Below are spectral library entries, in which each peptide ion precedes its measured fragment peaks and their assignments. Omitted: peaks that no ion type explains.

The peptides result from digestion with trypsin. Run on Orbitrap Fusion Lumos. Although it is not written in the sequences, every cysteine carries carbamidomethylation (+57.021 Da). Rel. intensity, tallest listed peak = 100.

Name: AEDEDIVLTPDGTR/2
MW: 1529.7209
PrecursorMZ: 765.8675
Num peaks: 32
102.055 3 immonium E
173.092 15 a2
175.118 6 y1
201.087 17 b2
217.081 3 int(ED-CO)
227.066 4 int(ED-H2O)
245.076 20 int(ED)
316.113 16 b3
328.187 3 int(DIV)
333.187 55 y3
342.092 3 int(DED-H2O)
358.159 3 int(EDI)
360.103 35 int(DED)
445.155 3 b4
473.188 7 int(DEDI)
489.145 5 int(EDED)
528.241 11 y5-NH3
542.172 8 b5-H2O
545.267 48 y5
560.182 26 b5
645.273 5 a6
646.313 50 y6
673.267 12 b6
741.385 6 y7-H2O
759.398 88 y7
772.336 5 b7
840.453 3 y8-H2O
858.466 100 y8
971.549 28 y9
1086.579 27 y10
1215.614 5 y11
1330.643 9 y12
Assignment confidence: 99%

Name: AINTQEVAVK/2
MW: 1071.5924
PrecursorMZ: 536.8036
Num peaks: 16
129.102 20 y1-H2O
130.086 8 y1-NH3
147.113 27 y1
157.133 100 a2
185.128 24 b2
246.181 7 y2
317.218 13 y3
416.286 9 y4
435.737 12 y8-H2O²⁺
473.196 9 int(NTQE)
656.354 6 y6-NH3
673.387 15 y6
774.435 29 y7
870.467 10 y8-H2O
871.454 35 y8-NH3
888.477 82 y8
Assignment confidence: 99%

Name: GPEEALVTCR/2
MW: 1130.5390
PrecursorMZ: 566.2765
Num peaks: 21
127.086 49 a2
155.081 41 b2
173.128 67 int(VT-CO)
175.119 24 y1
183.113 32 int(VT-H2O)
201.123 42 int(VT)
227.103 14 int(PE)
256.128 10 a3
284.123 31 b3
335.149 8 y2
356.144 13 int(PEE)
395.158 7 b4-H2O
413.166 10 b4
436.196 36 y3
484.203 7 b5
535.264 62 y4
648.349 82 y5
719.387 100 y6
848.429 70 y7
959.456 17 y8-H2O
977.469 51 y8
Assignment confidence: 99%